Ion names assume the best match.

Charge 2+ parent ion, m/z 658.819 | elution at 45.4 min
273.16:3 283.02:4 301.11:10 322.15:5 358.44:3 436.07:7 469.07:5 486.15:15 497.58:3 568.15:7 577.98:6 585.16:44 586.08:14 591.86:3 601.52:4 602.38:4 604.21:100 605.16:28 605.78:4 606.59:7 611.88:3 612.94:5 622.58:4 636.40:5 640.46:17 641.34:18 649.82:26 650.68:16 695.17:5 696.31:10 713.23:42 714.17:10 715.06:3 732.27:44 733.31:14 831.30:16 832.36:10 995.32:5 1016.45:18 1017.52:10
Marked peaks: 322.15 -> y2 +FR; 436.07 -> y3 +N; 604.21 -> y5 +PA; 732.27 -> y6 +Q; 831.30 -> y7 +V; 1016.45 -> y9 +GQ; 301.11 -> b2 +[Carbamidomethyl]-NE; 486.15 -> b4 +GQ; 585.16 -> b5 +V; 713.23 -> b6 +Q; 995.32 -> b9 +PAN; 283.02 -> b2-H2O; 469.07 -> b4-NH3; 568.15 -> b5-NH3; 695.17 -> b6-H2O; 273.16 -> a2; 649.82 -> precursor-H2O^2; 586.08 -> b5+i; 605.16 -> y5+i; 714.17 -> b6+i; 733.31 -> y6+i; 832.36 -> y7+i; 1017.52 -> y9+i
Likeliest peptide: [Carbamidomethyl]-NEGQVQPANFR 0.75; or something unlisted 0.25
Measured neutral mass: 1315.623 Da

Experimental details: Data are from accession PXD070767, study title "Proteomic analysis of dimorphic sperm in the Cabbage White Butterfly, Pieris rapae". Organism: Pieris rapae rapae. Sample details: health: wild-caught adult male. The peptides result from digestion with trypsin. Measured on Orbitrap Fusion Lumos (CID). MS2 resolution: low (0.5 m/z tolerance).